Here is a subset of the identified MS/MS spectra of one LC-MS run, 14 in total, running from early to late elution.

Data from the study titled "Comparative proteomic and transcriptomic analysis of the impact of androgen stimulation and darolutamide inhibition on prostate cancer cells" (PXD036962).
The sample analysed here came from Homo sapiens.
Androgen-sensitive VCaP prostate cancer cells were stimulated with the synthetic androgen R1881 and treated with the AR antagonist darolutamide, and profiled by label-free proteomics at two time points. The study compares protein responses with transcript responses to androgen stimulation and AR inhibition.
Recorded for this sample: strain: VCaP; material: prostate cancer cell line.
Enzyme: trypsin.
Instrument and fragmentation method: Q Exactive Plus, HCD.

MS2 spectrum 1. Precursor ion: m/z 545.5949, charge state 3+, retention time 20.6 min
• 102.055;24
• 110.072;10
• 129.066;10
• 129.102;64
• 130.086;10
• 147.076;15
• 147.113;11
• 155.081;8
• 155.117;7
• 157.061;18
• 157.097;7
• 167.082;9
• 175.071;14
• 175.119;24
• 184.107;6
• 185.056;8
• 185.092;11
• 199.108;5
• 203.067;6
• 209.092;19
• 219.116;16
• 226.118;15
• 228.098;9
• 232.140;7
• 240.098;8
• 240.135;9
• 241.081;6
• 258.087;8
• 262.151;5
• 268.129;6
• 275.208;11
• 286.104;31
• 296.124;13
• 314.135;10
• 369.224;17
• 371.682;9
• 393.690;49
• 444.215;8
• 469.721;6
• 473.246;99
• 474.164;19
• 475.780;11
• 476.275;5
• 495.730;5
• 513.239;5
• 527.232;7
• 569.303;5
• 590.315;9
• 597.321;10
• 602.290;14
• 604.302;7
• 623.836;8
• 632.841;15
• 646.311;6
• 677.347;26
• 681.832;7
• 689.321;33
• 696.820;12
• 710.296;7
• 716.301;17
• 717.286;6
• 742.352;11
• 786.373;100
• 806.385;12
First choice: NKPC(cam)TDLESGEEKK
ID confidence: 90%
Other possibilities: none in contention
Mods: carbamidomethylation on C4; Backbone bonds with an ion: 7 of 13; Protein match: N-acetylneuraminate (7)9-O-acetyltransferase (CASD1, Q96PB1); Protein positions: 341-354; Organism: Homo sapiens
Annotation: 147.113 = y1 +K | 275.208 = y2 +K | 590.315 = y5 +GEE | 677.347 = y6 +S | 806.385 = y7 +E | 696.820 = y12^2 | 716.301 = b6 | 129.102 = y1-H2O | 130.086 = y1-NH3 | 226.118 = b2-NH3 | 102.055 = immonium E

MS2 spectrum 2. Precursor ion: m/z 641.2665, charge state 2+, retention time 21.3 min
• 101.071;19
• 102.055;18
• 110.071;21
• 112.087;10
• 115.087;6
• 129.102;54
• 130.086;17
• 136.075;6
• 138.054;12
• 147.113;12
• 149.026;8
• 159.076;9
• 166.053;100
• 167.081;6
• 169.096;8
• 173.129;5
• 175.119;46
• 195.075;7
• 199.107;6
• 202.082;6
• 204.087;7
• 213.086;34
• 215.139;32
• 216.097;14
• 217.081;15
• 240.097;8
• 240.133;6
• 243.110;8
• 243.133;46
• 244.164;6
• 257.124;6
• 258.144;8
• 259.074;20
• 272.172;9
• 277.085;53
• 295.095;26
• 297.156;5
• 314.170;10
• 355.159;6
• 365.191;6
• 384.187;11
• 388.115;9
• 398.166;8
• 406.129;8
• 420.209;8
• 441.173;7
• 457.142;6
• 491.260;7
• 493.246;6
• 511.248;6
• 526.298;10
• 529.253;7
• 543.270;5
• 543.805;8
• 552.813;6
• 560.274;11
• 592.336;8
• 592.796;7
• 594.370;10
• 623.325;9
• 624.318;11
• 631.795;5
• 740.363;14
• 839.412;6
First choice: LEASQQNSEEM(ox)
ID confidence: 99%
Other possibilities: none in contention
Mods: oxidation on M11; Backbone bonds with an ion: 4 of 10; Protein match: B-cell CLL/lymphoma 7 protein family member A (BCL7A, Q4VC05); Protein positions: 200-210; Organism: Homo sapiens
Annotation: 166.053 = y1 +M(ox) | 295.095 = y2 +E | 243.133 = b2 +LE | 314.170 = b3 +A | 277.085 = y2-H2O | 406.129 = y3-H2O | 511.248 = b5-H2O | 215.139 = a2 | 101.071 = immonium Q | 102.055 = immonium E

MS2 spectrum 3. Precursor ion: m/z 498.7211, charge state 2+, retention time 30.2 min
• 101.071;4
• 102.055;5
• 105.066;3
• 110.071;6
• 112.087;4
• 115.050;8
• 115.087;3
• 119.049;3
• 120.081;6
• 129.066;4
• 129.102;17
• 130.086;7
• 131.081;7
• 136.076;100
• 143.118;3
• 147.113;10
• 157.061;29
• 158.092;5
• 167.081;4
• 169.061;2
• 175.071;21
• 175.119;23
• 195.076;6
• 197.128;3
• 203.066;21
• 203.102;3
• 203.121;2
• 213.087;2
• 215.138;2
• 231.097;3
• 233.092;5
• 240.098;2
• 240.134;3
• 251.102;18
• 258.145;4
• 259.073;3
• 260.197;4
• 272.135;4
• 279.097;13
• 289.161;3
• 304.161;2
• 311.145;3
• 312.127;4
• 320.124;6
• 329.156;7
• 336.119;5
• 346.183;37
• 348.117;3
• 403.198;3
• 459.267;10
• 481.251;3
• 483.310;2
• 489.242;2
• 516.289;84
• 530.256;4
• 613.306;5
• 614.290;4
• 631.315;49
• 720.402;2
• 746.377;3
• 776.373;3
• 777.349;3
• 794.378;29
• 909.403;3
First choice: SDYDGIGNR
ID confidence: 99%
Other possibilities: none in contention
Mods: none; Backbone bonds with an ion: 8 of 8; Protein match: ATP-dependent RNA helicase DDX3Y (DDX3Y, O15523); Protein positions: 101-109; Organism: Homo sapiens
Annotation: 175.119 = y1 +R | 289.161 = y2 +N | 346.183 = y3 +G | 459.267 = y4 +I | 516.289 = y5 +G | 631.315 = y6 +D | 794.378 = y7 +Y | 909.403 = y8 +D | 203.066 = b2 +SD | 158.092 = y1-NH3 | 272.135 = y2-NH3 | 329.156 = y3-NH3 | 613.306 = y6-H2O | 614.290 = y6-NH3 | 776.373 = y7-H2O | 777.349 = y7-NH3 | 348.117 = b3-H2O | 175.071 = a2 | 251.102 = DY-CO internal | 279.097 = DY internal | 336.119 = YDG internal | 112.087 = immonium R-NH3 | 136.076 = immonium Y

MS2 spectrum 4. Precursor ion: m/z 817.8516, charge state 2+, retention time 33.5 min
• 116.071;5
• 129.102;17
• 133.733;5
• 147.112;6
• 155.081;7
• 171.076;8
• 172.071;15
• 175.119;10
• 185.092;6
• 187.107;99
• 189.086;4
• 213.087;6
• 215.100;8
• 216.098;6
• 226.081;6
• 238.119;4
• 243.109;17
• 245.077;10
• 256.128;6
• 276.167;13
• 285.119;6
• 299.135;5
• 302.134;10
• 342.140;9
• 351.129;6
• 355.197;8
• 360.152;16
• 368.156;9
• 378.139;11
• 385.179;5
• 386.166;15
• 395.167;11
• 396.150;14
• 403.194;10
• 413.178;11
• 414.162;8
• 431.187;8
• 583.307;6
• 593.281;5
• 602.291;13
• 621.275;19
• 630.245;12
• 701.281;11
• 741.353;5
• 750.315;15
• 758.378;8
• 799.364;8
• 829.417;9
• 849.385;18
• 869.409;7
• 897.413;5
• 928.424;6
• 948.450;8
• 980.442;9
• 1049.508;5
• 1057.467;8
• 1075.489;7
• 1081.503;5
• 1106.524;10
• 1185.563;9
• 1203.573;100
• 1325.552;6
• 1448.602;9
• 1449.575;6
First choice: KNTNSNVAMDEEDPA
ID confidence: 90%
Other possibilities: none in contention
Mods: none; Backbone bonds with an ion: 5 of 14; Protein match: DNA-directed RNA polymerase III subunit RPC9 (CRCP, O75575); Protein positions: 134-148; Organism: Homo sapiens
Annotation: 187.107 = y2 +PA | 302.134 = y3 +D | 758.378 = b7 | 829.417 = b8 +A | 1075.489 = b10 +MD | 1448.602 = b13 +EED | 741.353 = b7-NH3 | 1057.467 = b10-H2O
Likely interfering peptide: STNGAPGTVVESEEEK/2 at m/z 817.38, with 147.112 = y1 | 189.086 = b2 | 360.152 = b4 | 431.187 = b5 | 621.275 = y5 | 750.315 = y6 | 849.385 = y7 | 948.450 = y8 | 1106.524 = y10 | 1203.573 = y11

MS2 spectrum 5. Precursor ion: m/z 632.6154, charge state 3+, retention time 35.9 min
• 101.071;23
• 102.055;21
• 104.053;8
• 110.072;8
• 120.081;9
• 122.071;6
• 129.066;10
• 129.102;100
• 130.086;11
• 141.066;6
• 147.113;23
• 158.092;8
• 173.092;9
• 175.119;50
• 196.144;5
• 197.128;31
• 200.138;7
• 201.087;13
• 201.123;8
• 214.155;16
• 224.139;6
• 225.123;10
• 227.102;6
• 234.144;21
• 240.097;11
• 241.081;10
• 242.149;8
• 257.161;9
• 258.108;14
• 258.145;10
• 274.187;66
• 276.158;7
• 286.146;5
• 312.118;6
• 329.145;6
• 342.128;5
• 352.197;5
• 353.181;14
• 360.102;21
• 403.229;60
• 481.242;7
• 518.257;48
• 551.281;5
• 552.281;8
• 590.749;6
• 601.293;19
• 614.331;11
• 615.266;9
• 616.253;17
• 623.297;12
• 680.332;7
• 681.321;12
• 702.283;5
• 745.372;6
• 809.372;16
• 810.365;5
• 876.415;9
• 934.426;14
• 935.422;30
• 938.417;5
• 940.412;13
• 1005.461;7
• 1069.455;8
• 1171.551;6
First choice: QLQEAEQEMEEM(ox)KEK
ID confidence: 99%
Other possibilities: none in contention
Mods: oxidation on M12; Backbone bonds with an ion: 8 of 14; Protein match: Golgin subfamily B member 1 (GOLGB1, Q14789); Protein positions: 1663-1677; Organism: Homo sapiens
Annotation: 147.113 = y1 +K | 276.158 = y2 +E | 551.281 = y4 +M(ox)K | 680.332 = y5 +E | 809.372 = y6 +E | 940.412 = y7 +M | 1069.455 = y8 +E | 242.149 = b2 +QL | 129.102 = y1-H2O | 130.086 = y1-NH3 | 258.145 = y2-H2O | 745.372 = y6-CH4SO | 876.415 = y7-CH4SO | 1005.461 = y8-CH4SO | 590.749 = y9-NH3^2 | 224.139 = b2-H2O | 225.123 = b2-NH3 | 352.197 = b3-H2O | 353.181 = b3-NH3 | 481.242 = b4-H2O | 552.281 = b5-H2O | 681.321 = b6-H2O | 810.365 = b7-NH3 | 938.417 = b8-H2O | 101.071 = a1 | 214.155 = a2 | 329.145 = QEA internal | 102.055 = immonium E | 104.053 = immonium M

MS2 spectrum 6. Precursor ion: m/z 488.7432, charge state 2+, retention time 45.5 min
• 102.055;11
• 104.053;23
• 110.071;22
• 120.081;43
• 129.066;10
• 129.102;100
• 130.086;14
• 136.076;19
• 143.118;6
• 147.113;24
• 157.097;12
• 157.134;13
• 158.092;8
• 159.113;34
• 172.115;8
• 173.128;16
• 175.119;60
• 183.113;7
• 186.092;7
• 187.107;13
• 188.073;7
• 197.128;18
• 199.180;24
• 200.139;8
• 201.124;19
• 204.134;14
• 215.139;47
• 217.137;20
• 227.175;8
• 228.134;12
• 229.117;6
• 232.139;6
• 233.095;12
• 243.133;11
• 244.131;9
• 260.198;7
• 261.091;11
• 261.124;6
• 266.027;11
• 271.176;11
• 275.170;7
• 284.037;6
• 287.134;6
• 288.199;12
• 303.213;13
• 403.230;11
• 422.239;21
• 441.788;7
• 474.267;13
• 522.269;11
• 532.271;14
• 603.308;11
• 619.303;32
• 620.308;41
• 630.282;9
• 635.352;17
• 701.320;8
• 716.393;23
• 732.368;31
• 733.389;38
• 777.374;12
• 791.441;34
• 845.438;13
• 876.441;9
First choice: MELEVAER
ID confidence: 99%
Other possibilities: none in contention
Mods: none; Backbone bonds with an ion: 5 of 7; Protein match: Golgin subfamily B member 1 (GOLGB1, Q14789); Protein positions: 324-331; Organism: Homo sapiens
Annotation: 175.119 = y1 +R | 474.267 = y4 +VAE | 603.308 = y5 +E | 716.393 = y6 +L | 845.438 = y7 +E | 261.091 = b2 +ME | 158.092 = y1-NH3 | 287.134 = y2-NH3 | 233.095 = a2 | 102.055 = immonium E | 104.053 = immonium M

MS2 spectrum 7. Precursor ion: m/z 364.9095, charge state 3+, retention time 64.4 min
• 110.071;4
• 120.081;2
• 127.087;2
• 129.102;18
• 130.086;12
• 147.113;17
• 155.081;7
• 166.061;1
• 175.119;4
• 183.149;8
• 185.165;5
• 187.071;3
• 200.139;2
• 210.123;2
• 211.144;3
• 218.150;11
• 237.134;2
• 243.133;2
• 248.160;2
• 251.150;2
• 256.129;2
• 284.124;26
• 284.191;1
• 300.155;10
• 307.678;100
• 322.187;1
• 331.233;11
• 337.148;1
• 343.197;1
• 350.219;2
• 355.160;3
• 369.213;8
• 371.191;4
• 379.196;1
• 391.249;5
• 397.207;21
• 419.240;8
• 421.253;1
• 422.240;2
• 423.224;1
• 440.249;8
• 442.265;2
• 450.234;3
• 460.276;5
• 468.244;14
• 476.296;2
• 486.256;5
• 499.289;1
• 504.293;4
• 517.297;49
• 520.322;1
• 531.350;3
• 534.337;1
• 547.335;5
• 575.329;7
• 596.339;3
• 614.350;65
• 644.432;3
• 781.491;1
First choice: VLVHLGLLTK
ID confidence: 90%
Other possibilities: none in contention
Mods: none; Backbone bonds with an ion: 5 of 9; Protein match: Alpha-1,6-mannosylglycoprotein 6-beta-N-acetylglucosaminyltransferase A (MGAT5, Q09328); Protein positions: 270-279; Organism: Homo sapiens
Annotation: 147.113 = y1 +K | 248.160 = y2 +T | 531.350 = y5 +GLL | 644.432 = y6 +L | 781.491 = y7 +H | 391.249 = y7^2 | 129.102 = y1-H2O | 130.086 = y1-NH3 | 185.165 = a2 | 110.071 = immonium H

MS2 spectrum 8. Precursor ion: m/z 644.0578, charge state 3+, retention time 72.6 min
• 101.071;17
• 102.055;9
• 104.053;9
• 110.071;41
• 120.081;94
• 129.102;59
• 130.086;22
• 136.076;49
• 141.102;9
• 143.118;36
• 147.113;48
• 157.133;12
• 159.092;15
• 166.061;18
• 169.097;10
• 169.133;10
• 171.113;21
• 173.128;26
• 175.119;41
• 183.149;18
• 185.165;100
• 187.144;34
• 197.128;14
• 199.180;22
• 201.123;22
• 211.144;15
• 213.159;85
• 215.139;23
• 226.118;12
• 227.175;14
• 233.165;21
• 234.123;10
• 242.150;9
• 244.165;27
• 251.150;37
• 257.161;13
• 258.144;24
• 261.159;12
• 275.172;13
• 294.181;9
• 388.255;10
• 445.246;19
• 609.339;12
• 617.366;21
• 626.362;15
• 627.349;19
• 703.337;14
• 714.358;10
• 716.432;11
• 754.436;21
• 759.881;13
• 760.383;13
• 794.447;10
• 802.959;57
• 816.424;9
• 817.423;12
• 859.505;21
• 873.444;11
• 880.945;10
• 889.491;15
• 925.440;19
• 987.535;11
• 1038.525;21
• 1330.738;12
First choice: VILPPRPVLNDVSAALQK
ID confidence: 90%
Other possibilities: none in contention
Mods: none; Backbone bonds with an ion: 8 of 17
Annotation: 147.113 = y1 +K | 275.172 = y2 +Q | 388.255 = y3 +L | 617.366 = y6 +SAA | 716.432 = y7 +V | 754.436 = y14^2 | 802.959 = y15^2 +P | 859.505 = y16^2 +L | 213.159 = b2 +VI | 129.102 = y1-H2O | 130.086 = y1-NH3 | 257.161 = y2-H2O | 258.144 = y2-NH3 | 794.447 = y15-NH3^2 | 185.165 = a2 | 101.071 = immonium Q

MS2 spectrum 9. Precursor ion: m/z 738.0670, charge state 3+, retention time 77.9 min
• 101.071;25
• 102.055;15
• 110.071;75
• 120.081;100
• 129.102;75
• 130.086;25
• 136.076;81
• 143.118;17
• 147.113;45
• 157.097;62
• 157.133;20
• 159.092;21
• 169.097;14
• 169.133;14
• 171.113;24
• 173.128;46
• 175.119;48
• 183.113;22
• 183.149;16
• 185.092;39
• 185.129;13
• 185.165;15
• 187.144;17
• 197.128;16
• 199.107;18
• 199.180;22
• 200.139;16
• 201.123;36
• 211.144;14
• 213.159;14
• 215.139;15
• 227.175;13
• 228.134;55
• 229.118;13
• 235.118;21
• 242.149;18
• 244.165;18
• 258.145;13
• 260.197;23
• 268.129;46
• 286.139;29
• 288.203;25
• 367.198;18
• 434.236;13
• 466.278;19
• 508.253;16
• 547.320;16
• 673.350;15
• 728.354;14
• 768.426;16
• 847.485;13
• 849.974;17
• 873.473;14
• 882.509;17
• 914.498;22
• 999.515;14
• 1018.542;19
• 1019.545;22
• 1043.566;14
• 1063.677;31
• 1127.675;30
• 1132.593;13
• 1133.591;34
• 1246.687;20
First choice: SPTVEYISAHPHILFM(ox)LLK
ID confidence: 90%
Other possibilities: none in contention
Mods: oxidation on M16; Backbone bonds with an ion: 8 of 18; Protein match: Calcium-binding protein 39-like (CAB39L, Q9H9S4); Protein positions: 113-131; Organism: Homo sapiens
Annotation: 147.113 = y1 +K | 260.197 = y2 +L | 187.144 = y3^2 +L | 1127.675 = y9 | 849.974 = y14^2 | 914.498 = y15^2 +E | 185.092 = b2 +SP | 286.139 = b3 +T | 129.102 = y1-H2O | 130.086 = y1-NH3 | 268.129 = b3-H2O | 367.198 = b4-H2O | 157.097 = a2 | 258.145 = a3 | 102.055 = immonium E | 110.071 = immonium H | 120.081 = immonium F | 136.076 = immonium Y

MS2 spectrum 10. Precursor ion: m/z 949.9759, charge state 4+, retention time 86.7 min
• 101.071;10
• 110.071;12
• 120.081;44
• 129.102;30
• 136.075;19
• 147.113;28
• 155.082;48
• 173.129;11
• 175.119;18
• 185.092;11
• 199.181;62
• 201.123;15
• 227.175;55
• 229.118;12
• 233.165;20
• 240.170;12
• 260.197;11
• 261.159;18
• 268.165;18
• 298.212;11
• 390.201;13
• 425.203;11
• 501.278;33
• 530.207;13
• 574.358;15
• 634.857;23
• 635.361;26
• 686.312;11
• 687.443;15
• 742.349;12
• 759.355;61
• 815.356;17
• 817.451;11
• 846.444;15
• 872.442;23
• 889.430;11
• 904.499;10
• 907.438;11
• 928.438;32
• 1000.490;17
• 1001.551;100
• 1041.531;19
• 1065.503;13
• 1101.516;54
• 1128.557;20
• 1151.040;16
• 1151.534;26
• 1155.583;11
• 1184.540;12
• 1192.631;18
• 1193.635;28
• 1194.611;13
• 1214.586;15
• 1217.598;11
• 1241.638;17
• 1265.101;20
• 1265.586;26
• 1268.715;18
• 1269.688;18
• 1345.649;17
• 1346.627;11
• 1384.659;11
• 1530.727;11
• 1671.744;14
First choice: FLELGKEEDFHPELESLDGDLDPGLPSTEDVILK
ID confidence: 90%
Other possibilities: none in contention
Mods: none; Backbone bonds with an ion: 11 of 33; Protein match: ARF GTPase-activating protein GIT1 (GIT1, Q9Y2X7); Protein positions: 615-648; Organism: Homo sapiens
Annotation: 147.113 = y1 +K | 260.197 = y2 +L | 904.499 = y8 | 1001.551 = y9 +P | 501.278 = y9^2 | 1268.715 = y12 +PGL | 634.857 = y12^2 | 261.159 = b2 +FL | 390.201 = b3 +E | 817.451 = b7 | 1345.649 = b11 | 907.438 = b15^2 | 1151.040 = b20^2 | 1265.101 = b22^2 +LD | 1217.598 = b33^3 | 129.102 = y1-H2O | 233.165 = a2 | 268.165 = PGL internal | 530.207 = PSTED internal | 110.071 = immonium H | 120.081 = immonium F | 635.361 = y12^2 M+1 | 1151.534 = b20^2 M+1

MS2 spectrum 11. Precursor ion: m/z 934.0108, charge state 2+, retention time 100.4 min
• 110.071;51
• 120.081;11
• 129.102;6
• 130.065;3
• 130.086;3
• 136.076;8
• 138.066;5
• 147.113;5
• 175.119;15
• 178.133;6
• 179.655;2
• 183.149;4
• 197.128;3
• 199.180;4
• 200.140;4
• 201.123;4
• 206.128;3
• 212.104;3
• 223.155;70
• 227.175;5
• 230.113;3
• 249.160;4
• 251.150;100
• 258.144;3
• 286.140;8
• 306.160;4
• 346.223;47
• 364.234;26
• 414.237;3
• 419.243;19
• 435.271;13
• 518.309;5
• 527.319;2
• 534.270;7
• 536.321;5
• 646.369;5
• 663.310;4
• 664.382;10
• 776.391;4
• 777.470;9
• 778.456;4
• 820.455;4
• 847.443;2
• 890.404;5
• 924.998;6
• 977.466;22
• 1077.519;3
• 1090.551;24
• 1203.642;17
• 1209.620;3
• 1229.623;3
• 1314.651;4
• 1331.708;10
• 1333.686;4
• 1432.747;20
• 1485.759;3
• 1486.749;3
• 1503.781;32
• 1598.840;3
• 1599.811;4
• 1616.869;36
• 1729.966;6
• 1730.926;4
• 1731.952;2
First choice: HLIATQLLSNLEDIMR
ID confidence: 99%
Other possibilities: none in contention
Mods: none; Backbone bonds with an ion: 14 of 15; Protein match: Adhesion G protein-coupled receptor E5 (ADGRE5, P48960); Protein positions: 324-339; Organism: Homo sapiens
Annotation: 175.119 = y1 +R | 306.160 = y2 +M | 419.243 = y3 +I | 534.270 = y4 +D | 663.310 = y5 +E | 776.391 = y6 +L | 977.466 = y8 +SN | 1090.551 = y9 +L | 1203.642 = y10 +L | 1331.708 = y11 +Q | 1432.747 = y12 +T | 1503.781 = y13 +A | 1616.869 = y14 +I | 1729.966 = y15 +L | 251.150 = b2 +HL | 364.234 = b3 +I | 435.271 = b4 +A | 536.321 = b5 +T | 664.382 = b6 +Q | 777.470 = b7 +L | 1485.759 = y13-H2O | 1486.749 = y13-NH3 | 1598.840 = y14-H2O | 346.223 = b3-H2O | 518.309 = b5-H2O | 646.369 = b6-H2O | 223.155 = a2 | 924.998 = precursor-H2O^2 | 199.180 = LI-CO internal | 201.123 = LS internal | 212.104 = TQ-H2O internal | 227.175 = LI internal | 230.113 = TQ internal | 414.237 = IATQ internal | 110.071 = immonium H

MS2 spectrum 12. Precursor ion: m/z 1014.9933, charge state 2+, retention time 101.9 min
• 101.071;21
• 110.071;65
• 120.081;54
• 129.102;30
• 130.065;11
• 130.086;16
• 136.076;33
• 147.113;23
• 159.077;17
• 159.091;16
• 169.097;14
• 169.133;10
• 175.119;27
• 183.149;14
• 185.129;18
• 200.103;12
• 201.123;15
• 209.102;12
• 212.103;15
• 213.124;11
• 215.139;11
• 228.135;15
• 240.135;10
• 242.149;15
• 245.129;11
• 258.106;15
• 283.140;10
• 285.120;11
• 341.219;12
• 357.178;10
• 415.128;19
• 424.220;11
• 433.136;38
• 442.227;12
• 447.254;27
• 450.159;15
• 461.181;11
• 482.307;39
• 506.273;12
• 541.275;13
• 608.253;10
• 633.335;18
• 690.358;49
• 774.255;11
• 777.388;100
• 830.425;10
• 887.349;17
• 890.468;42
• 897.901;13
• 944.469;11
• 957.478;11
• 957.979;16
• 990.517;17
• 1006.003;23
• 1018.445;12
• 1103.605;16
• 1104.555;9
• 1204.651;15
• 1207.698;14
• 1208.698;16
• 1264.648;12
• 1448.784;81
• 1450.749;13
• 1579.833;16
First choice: QSSM(ox)MPFTLEELIMLSR
ID confidence: 90%
Other possibilities: none in contention
Mods: oxidation on M4; Backbone bonds with an ion: 7 of 16; Protein match: Ubiquitin-protein ligase E3C (UBE3C, Q15386); Protein positions: 531-547; Organism: Homo sapiens
Annotation: 175.119 = y1 +R | 506.273 = y4 +MLS | 990.517 = y8 | 1103.605 = y9 +L | 1204.651 = y10 +T | 1448.784 = y12 +PF | 1579.833 = y13 +M | 450.159 = b4 | 245.129 = y2-NH3 | 285.120 = b3-H2O | 433.136 = b4-NH3 | 101.071 = a1 | 1006.003 = precursor-H2O^2 | 120.081 = immonium F

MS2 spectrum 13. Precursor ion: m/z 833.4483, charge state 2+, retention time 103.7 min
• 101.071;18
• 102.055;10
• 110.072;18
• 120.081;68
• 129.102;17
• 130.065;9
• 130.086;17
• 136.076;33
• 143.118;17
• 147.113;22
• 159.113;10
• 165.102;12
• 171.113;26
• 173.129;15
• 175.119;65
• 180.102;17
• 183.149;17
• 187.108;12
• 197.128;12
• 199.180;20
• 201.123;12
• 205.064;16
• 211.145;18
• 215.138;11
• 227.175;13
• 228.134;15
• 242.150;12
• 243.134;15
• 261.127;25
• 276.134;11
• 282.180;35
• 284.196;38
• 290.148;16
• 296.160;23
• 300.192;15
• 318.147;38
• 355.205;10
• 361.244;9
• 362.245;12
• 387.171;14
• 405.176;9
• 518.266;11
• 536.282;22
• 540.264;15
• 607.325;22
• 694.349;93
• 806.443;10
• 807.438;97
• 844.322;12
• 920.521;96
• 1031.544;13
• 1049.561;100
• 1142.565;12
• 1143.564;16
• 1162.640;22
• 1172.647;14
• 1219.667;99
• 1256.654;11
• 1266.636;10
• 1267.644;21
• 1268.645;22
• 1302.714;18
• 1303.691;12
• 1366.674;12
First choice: VSLM(ox)GLEILSAFVDR
ID confidence: 99%
Other possibilities: none in contention
Mods: oxidation on M4; Backbone bonds with an ion: 12 of 14; Protein match: Isoform 3 of CLIP-associating protein 2 (CLASP2, O75122-3); Protein positions: 66-80; Organism: Homo sapiens
Annotation: 175.119 = y1 +R | 290.148 = y2 +D | 536.282 = y4 +FV | 607.325 = y5 +A | 694.349 = y6 +S | 807.438 = y7 +L | 920.521 = y8 +I | 1049.561 = y9 +E | 1162.640 = y10 +L | 1219.667 = y11 +G | 187.108 = b2 +VS | 300.192 = b3 +L | 518.266 = y4-H2O | 1031.544 = y9-H2O | 282.180 = b3-H2O | 159.113 = a2 | 143.118 = GL-CO internal | 171.113 = GL internal | 173.129 = SL-CO internal | 199.180 = IL-CO internal | 201.123 = SL internal | 205.064 = M(ox)G internal | 215.138 = LE-CO internal | 227.175 = IL internal | 243.134 = LE internal | 261.127 = LM(ox) internal | 318.147 = LM(ox)G internal | 102.055 = immonium E | 120.081 = immonium F

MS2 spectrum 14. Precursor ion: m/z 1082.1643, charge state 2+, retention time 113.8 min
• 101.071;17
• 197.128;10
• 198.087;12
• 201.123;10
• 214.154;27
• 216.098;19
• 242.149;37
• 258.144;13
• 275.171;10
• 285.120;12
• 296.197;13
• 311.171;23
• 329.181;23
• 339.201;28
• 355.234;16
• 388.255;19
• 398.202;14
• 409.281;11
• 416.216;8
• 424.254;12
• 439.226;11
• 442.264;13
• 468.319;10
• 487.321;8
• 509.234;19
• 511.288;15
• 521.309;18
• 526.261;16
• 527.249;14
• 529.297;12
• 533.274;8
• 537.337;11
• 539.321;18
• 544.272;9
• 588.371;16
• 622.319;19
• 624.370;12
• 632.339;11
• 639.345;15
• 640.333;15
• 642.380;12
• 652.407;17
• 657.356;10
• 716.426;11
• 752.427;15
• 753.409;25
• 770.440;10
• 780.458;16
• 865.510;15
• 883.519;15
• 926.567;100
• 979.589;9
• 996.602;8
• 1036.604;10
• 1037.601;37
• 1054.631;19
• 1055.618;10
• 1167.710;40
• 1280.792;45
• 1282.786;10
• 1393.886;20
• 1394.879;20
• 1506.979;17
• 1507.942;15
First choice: QISQSILLLLQPLQTVIQK
ID confidence: 99%
Other possibilities: none in contention
Mods: none; Backbone bonds with an ion: 14 of 18; Protein match: Glomulin (GLMN, Q92990); Protein positions: 117-135; Organism: Homo sapiens
Annotation: 275.171 = y2 +QK | 388.255 = y3 +I | 487.321 = y4 +V | 588.371 = y5 +T | 716.426 = y6 +Q | 926.567 = y8 +PL | 1054.631 = y9 +Q | 1167.710 = y10 +L | 1280.792 = y11 +L | 1393.886 = y12 +L | 242.149 = b2 +QI | 329.181 = b3 +S | 544.272 = b5 +QS | 657.356 = b6 +I | 770.440 = b7 +L | 883.519 = b8 +L | 996.602 = b9 +L | 258.144 = y2-NH3 | 1037.601 = y9-NH3 | 311.171 = b3-H2O | 439.226 = b4-H2O | 526.261 = b5-H2O | 527.249 = b5-NH3 | 639.345 = b6-H2O | 640.333 = b6-NH3 | 752.427 = b7-H2O | 753.409 = b7-NH3 | 865.510 = b8-H2O | 979.589 = b9-NH3 | 101.071 = a1 | 214.154 = a2 | 198.087 = SQ-H2O internal | 201.123 = IS internal | 216.098 = SQ internal | 339.201 = LQP internal | 355.234 = LLQ internal | 416.216 = ISQS internal | 442.264 = QSIL internal | 468.319 = LLLQ internal | 539.321 = PLQTV internal | 1394.879 = y12 M+1